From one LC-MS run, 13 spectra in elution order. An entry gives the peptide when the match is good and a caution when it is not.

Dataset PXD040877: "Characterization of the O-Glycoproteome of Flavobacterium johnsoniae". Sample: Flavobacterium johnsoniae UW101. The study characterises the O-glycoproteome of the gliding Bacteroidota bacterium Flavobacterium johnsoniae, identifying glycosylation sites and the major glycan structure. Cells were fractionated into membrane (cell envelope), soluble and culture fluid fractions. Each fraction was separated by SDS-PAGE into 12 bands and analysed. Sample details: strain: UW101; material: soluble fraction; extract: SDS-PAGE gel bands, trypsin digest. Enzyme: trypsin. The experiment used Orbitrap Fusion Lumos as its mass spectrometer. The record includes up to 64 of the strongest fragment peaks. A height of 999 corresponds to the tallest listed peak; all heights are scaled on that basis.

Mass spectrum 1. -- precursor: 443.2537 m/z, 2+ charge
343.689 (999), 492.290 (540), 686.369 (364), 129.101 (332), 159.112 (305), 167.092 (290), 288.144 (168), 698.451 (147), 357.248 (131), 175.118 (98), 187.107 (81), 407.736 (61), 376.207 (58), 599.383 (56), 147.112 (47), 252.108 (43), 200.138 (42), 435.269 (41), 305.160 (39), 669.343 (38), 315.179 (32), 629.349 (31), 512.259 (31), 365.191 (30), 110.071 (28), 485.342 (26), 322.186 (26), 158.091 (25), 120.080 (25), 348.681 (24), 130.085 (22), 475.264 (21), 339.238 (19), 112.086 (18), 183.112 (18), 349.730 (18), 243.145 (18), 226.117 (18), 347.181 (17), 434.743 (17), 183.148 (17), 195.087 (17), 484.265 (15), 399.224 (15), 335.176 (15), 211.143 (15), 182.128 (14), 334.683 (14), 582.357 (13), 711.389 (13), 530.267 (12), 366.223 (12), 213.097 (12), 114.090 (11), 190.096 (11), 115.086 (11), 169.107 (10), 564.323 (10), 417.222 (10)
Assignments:
y1 +R	175.118
y2 +F	322.186
y3 +L	435.269
y4 +G	492.290
y5 +H(+57.02)	686.369
y5²⁺	343.689
y6²⁺ +K	407.736
b2 +AK	200.138
b5 +H(+57.02)GL	564.323
b6 +F	711.389
y1-NH3	158.091
y2-NH3	305.160
y4-NH3	475.264
y5-NH3	669.343
y5-NH3²⁺	335.176
y6-NH3²⁺	399.224
b2-H2O	182.128
b2-NH3	183.112
b3-H2O	376.207
a3	366.223
prec-NH3²⁺	434.743
int(H(+57.02)G)	252.108
int(H(+57.02)GL)	365.191
int(H(+57.02)GLF)	512.259
H immonium	110.071
R-NH3 immonium	112.086
F immonium	120.080
First choice: AKH(+57.02)GLFR
Posterior probability: 75%
Other contenders: anything else - 25%

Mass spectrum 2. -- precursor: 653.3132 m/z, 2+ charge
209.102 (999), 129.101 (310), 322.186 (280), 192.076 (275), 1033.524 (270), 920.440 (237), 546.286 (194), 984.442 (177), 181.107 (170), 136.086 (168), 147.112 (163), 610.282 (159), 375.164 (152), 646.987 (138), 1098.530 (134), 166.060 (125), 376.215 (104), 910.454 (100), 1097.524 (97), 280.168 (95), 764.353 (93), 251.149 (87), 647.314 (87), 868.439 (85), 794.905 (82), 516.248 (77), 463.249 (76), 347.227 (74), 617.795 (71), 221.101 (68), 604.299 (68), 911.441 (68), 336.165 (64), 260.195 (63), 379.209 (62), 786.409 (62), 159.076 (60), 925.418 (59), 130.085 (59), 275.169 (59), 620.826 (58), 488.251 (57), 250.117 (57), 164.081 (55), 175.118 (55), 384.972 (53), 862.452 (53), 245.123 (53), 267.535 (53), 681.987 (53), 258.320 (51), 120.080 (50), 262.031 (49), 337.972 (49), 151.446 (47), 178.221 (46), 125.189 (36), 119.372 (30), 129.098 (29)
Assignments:
y1 +K	147.112
y3 +GA	275.169
y4 +T	376.215
y5 +S	463.249
y6 +M(+15.99)	610.282
y9 +GVW(+31.99)	984.442
y10 +L	1097.524
y11²⁺ +H	617.795
b2 +AH	209.102
b3 +L	322.186
b4 +G	379.209
y1-H2O	129.101
y1-NH3	130.085
y6-CH4SO	546.286
y7-CH4SO	764.353
y9-CH4SO	920.440
y10-CH4SO	1033.524
a2	181.107
int(GVW(+31.99))	375.164
int(LGVW(+31.99))	488.251
First choice: AHLGVW(+31.99)M(+15.99)STGAK
Posterior probability: 85%
Other contenders: anything else - 15%
Mass error: -5.0 ppm | Explained intensity: 56% | Bonds covered: 9 of 11 | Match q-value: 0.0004 | Source protein: TIGR02453 family protein (Fjoh_0215, A5FNG1) | Order not fixed by the main ion series: V5-W6, G10-A11

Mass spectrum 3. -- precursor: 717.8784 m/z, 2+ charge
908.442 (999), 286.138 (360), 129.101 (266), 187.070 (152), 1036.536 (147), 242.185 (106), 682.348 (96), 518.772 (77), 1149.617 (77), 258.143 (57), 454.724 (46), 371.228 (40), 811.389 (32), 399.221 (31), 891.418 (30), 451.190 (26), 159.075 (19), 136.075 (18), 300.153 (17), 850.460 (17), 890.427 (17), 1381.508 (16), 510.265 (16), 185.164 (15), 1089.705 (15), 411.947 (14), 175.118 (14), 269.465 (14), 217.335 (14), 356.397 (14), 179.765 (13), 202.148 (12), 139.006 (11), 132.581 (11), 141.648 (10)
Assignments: nothing assigned
First choice: unknown

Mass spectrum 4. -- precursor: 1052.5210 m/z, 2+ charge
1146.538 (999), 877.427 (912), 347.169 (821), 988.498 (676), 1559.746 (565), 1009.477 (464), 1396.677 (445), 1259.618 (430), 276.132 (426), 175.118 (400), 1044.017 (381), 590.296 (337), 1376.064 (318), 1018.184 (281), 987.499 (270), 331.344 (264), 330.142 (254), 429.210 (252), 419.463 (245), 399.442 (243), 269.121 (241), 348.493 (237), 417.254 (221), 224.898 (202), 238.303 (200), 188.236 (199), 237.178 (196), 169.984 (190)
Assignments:
y1 +R	175.118
y3 +NK	417.254
y7	1009.477
y8 +H	1146.538
y9 +L	1259.618
y10 +H	1396.677
y11 +Y	1559.746
y15²⁺	988.498
b2 +QF	276.132
b3 +A	347.169
y6-H2O	877.427
b3-NH3	330.142
b4-NH3	429.210
prec-NH3²⁺	1044.017
First choice: QFAVVYHLHNW(+15.99)FENKR
Posterior probability: 70%
Other contenders: anything else - 30%

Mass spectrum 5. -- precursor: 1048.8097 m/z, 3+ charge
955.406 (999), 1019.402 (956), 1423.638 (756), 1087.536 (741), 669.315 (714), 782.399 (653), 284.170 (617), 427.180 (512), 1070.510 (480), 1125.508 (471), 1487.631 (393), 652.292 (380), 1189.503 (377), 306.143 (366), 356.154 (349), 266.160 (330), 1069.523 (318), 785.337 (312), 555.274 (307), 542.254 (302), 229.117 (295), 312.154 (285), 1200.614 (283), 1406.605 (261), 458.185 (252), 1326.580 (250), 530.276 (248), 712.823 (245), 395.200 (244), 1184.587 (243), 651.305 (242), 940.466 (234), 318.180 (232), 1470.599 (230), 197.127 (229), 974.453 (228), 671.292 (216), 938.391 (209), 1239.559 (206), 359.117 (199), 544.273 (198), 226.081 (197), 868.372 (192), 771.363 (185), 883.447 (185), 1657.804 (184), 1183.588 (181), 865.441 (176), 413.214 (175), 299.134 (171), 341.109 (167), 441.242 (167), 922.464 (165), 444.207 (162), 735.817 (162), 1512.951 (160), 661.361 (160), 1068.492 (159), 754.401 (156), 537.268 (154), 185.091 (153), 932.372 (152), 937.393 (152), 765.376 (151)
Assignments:
y2 +HK	284.170
y3 +E	413.214
y4 +E	542.254
y5 +E	671.292
y6 +N	785.337
y7 +M(+15.99)	932.372
y8 +S	1019.402
y10 +GI	1189.503
y13 +PSN	1487.631
b2 +(+26.02)-IG	197.127
b3 +D	312.154
b4 +D	427.180
b5 +K	555.274
b6 +N	669.315
b7 +I	782.399
b8 +T	883.447
b9 +G	940.466
b10 +F	1087.536
b10²⁺	544.273
b11 +I	1200.614
b15	1657.804
y2-H2O	266.160
y3-H2O	395.200
y7-CH4SO	868.372
y8-CH4SO	955.406
y9-CH4SO	1068.492
y10-CH4SO	1125.508
y11-CH4SO	1239.559
y12-CH4SO	1326.580
y13-CH4SO	1423.638
y13-NH3	1470.599
b5-H2O	537.268
b6-H2O	651.305
b6-NH3	652.292
b7-NH3	765.376
b8-H2O	865.441
b9-H2O	922.464
b10-H2O	1069.523
b10-NH3	1070.510
b11-NH3	1183.588
a7	754.401
int(PS)	185.091
int(VE)	229.117
int(PSN)	299.134
int(TGF)	306.143
int(GFI)	318.180
int(END-H2O)	341.109
int(PSNG)	356.154
int(END)	359.117
int(VEND)	458.185
b11-NH3 iso1	1184.587
First choice: (+26.02)-IGDDKNITGFIVENDPSNGISM(+15.99)NEEEHK
Posterior probability: 90%
Other contenders: none
Mass error: -8.9 ppm | Explained intensity: 87% | Bonds covered: 19 of 27 | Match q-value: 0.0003 | Source protein: Acyl-CoA dehydrogenase domain protein (Fjoh_4756, A5FAM0) | Order not fixed by the main ion series: I1-G2, V12-D15, P16-N18, G19-I20, H27-K28

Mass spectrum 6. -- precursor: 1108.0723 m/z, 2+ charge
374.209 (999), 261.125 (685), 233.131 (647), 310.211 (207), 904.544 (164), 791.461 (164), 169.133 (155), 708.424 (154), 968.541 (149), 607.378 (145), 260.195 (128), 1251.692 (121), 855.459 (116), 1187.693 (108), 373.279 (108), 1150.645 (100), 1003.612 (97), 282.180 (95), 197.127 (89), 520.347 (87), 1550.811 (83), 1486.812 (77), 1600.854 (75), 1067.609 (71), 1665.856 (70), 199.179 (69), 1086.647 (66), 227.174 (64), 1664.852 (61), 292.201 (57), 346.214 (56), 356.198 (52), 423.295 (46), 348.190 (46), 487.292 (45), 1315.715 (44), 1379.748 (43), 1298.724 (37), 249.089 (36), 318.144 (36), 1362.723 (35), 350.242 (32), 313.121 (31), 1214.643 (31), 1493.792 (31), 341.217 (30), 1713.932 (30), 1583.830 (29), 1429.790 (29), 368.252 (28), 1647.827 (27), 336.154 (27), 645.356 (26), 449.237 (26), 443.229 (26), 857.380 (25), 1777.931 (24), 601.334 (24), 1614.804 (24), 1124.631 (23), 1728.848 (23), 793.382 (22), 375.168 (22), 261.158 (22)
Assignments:
y2 +LK	260.195
y3 +L	373.279
y4 +F	520.347
y5 +S	607.378
y6 +T	708.424
y10	1214.643
y14	1614.804
y15 +N	1728.848
b2 +M(+15.99)I	261.125
b3 +L	374.209
b4 +L	487.292
b5 +N	601.334
b2-CH4SO	197.127
b3-CH4SO	310.211
b3-H2O	356.198
b4-CH4SO	423.295
a2	233.131
a3	346.214
int(IL-CO)	199.179
int(IL)	227.174
int(FL)	261.158
int(TSF-H2O)	318.144
int(TSF)	336.154
int(LLN)	341.217
int(SFL)	348.190
int(TSFL)	449.237
First choice: M(+15.99)ILLNGNQTM(+31.99)VLMTSFLLK
Posterior probability: 60%
Other contenders: M(+15.99)ILLNGNQTMVLM(+31.99)TSFLLK - 30%
Source protein: Phosphoglucomutase/phosphomannomutase alpha/beta/alpha domain I (Fjoh_0112, A5FNR5)

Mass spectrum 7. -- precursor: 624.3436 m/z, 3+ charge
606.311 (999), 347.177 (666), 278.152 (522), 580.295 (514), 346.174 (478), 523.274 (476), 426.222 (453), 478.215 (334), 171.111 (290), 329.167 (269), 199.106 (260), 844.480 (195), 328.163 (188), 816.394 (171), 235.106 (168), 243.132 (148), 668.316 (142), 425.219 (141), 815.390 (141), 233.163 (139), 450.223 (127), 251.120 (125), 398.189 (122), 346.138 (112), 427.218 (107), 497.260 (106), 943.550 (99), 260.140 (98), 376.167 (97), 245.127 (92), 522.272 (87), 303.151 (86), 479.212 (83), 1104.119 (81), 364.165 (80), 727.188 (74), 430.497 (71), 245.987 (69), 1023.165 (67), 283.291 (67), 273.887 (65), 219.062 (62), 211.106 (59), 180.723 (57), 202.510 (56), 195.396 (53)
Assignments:
y8	844.480
y9 +V	943.550
b3 +(+26.02)-IEE	398.189
b4 +V	497.260
b6 +GN	668.316
b7 +F	815.390
First choice: (+26.02)-IEEVGNFLVAANEALKK
Posterior probability: 35%
Other contenders: anything else - 65%

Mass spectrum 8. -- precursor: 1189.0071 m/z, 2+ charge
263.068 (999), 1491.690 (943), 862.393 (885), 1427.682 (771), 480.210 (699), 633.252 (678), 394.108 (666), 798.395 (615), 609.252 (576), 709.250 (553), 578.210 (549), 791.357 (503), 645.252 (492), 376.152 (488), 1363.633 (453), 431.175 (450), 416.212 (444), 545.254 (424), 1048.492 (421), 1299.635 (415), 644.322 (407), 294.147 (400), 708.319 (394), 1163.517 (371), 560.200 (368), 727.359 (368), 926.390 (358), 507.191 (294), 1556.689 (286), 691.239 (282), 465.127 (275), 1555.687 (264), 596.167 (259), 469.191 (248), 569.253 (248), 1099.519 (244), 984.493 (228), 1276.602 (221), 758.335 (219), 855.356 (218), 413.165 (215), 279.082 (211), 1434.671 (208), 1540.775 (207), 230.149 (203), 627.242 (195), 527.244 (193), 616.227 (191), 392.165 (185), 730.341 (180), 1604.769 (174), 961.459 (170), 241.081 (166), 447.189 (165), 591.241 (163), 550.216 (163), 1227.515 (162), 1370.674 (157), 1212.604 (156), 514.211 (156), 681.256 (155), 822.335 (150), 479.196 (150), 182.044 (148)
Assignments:
y7	855.356
y8 +A	926.390
y11 +DSV	1227.515
y15	1555.687
b4	431.175
b5 +M(+15.99)	578.210
b6 +M	709.250
b7 +I	822.335
y4-NH3	447.189
b4-H2O	413.165
b5-CH4SO	514.211
b5-H2O	560.200
b6-CH4SO	645.252
b6-H2O	691.239
b7-CH4SO	758.335
a5	550.216
a6	681.256
y15 iso1	1556.689
First choice: SDIDM(+15.99)MIGASLDSVAM(+31.99)VEGEMK
Posterior probability: 30%
Other contenders: SDIDM(+15.99)MIGASLDSVAMVEGEM(+31.99)K - 5%; anything else - 65%

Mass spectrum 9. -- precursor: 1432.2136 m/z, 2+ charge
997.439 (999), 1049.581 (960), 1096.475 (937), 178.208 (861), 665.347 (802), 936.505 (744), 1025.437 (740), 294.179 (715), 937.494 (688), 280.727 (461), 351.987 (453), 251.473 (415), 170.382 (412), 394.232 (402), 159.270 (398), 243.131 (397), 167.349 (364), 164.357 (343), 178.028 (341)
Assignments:
y2 +FK	294.179
y5 +LEE	665.347
y8 +GTI	936.505
y9 +L	1049.581
b2 +IE	243.131
b10	1025.437
b11 +A	1096.475
a10	997.439
First choice: IESGLNC(+57.02)GGHAFATDGLLLGTILEEFK isolated at M+1
Posterior probability: 90%
Other contenders: none
Explained intensity: 55% | Bonds covered: 7 of 26 | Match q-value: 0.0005 | Source protein: Uncharacterized protein (Fjoh_0504, A5FMM2) | Order not fixed by the main ion series: I1-E2, S3-H10, F12-L18, G20-I22, L23-E25, F26-K27

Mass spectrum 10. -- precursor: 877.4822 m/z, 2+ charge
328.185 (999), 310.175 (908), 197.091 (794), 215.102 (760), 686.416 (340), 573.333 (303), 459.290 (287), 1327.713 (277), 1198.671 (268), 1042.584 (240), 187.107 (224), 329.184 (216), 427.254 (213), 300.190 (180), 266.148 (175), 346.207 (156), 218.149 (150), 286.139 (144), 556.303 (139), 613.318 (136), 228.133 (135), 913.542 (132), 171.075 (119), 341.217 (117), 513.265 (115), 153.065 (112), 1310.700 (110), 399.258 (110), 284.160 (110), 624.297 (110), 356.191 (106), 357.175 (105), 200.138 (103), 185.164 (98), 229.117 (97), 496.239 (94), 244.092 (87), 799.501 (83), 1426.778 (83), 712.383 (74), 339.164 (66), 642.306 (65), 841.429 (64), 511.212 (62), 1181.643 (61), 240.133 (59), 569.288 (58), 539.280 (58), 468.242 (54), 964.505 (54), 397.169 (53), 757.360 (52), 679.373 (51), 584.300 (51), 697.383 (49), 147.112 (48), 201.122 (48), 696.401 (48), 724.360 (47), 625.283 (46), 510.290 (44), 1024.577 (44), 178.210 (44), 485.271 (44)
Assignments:
y1 +K	147.112
y2 +A	218.149
y3 +Q	346.207
y4 +L	459.290
y5 +N	573.333
y6 +L	686.416
y7 +I	799.501
y8 +N	913.542
y9 +E	1042.584
y11 +GV	1198.671
y12 +E	1327.713
y13 +V	1426.778
b2 +(+26.02)-TS	215.102
b3 +L	328.185
b4 +V	427.254
b6 +EG	613.318
b7 +V	712.383
b8 +E	841.429
b11 +NIL	1181.643
y2-H2O	200.138
y2-NH3	201.122
y3-NH3	329.184
y9-H2O	1024.577
y12-NH3	1310.700
b2-H2O	197.091
b3-H2O	310.175
a2	187.107
a3	300.190
a4	399.258
int(NI)	228.133
int(VE)	229.117
int(EN)	244.092
int(VEG)	286.139
int(ENI-H2O)	339.164
int(NIL)	341.217
int(NLQ)	356.191
int(ENI)	357.175
First choice: (+26.02)-TSLVEGVENILNLQAK
Posterior probability: 90%
Other contenders: none
Mass error: -7.0 ppm | Explained intensity: 80% | Bonds covered: 14 of 15 | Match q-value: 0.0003 | Source protein: Ferritin (Fjoh_0690, A5FM49) | Order not fixed by the main ion series: T1-S2

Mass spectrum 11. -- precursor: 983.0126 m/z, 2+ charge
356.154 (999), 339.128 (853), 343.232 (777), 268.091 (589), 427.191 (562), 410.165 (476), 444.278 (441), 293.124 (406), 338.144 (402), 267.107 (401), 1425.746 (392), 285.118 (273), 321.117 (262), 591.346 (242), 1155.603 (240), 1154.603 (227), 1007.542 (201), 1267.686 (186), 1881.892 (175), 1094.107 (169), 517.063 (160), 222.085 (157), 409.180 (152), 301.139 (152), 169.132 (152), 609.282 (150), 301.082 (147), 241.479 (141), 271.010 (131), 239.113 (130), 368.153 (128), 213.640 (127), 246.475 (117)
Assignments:
y3 +PVK	343.232
y4 +T	444.278
y5 +F	591.346
y9	1007.542
y10 +F	1154.603
y11 +I	1267.686
y13 +GT	1425.746
b2 +(+42.01)-QN	285.118
b3 +A	356.154
b4 +A	427.191
b2-H2O	267.107
b2-NH3	268.091
b3-H2O	338.144
b3-NH3	339.128
b4-H2O	409.180
b4-NH3	410.165
y10 iso1	1155.603
First choice: (+42.01)-QNAAIGTIFTDSIFTPVK
Posterior probability: 35%
Other contenders: anything else - 65%

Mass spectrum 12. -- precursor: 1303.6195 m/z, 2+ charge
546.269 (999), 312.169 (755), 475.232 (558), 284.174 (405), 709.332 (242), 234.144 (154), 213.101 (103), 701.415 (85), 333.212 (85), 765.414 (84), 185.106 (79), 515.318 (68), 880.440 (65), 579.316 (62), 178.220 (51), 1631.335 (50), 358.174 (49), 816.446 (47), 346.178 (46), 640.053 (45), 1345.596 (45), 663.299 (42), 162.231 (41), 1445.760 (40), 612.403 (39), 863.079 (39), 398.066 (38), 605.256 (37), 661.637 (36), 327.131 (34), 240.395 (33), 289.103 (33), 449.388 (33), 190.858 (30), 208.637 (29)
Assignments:
y2 +SK	234.144
y3 +V	333.212
y5 +M(+15.99)V	579.316
y7 +SV	765.414
y8 +D	880.440
b2 +(+26.02)-VW	312.169
b3 +Y	475.232
b4 +A	546.269
b5 +Y	709.332
y5-CH4SO	515.318
y7-CH4SO	701.415
y8-CH4SO	816.446
a2	284.174
int(VM(+15.99)V)	346.178
First choice: (+26.02)-VWYAYLVNDSDFNLDSVM(+15.99)VVSK
Posterior probability: 40%
Other contenders: anything else - 60%

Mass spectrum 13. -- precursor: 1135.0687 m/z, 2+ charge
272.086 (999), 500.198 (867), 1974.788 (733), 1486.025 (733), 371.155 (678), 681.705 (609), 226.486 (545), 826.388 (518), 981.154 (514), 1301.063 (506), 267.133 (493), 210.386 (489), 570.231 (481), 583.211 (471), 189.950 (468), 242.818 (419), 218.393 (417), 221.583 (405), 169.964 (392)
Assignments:
b2 +(+42.01)-ND	272.086
b3 +V	371.155
b4 +E	500.198
b7 +LNV	826.388
First choice: (+42.01)-NDVELNVLQEYFLTIAM(+15.99)AK
Posterior probability: 30%
Other contenders: anything else - 70%